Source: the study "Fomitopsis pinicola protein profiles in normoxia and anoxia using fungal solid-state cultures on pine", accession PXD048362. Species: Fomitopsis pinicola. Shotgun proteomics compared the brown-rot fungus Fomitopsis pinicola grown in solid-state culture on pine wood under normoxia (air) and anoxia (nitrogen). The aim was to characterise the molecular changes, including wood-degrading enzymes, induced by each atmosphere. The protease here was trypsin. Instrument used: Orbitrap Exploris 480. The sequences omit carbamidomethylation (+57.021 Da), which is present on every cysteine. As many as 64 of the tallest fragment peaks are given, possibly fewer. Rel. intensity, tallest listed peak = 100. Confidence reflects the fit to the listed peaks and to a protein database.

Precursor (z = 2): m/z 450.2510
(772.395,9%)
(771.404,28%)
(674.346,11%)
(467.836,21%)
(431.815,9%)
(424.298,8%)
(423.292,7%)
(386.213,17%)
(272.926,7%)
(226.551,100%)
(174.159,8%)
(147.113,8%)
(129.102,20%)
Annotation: 147.113 -> y1 +K, 674.346 -> y7, 771.404 -> y8 +P, 129.102 -> y1-H2O
Ranked matches:
#1 KPAAAEQGK - probable
Chemical formula: C38H66N12O13; Matched intensity: 26%; Source protein: tRNA ligase (FOMPIDRAFT_1111366, S8ESC6); Order taken from the database: A3-G8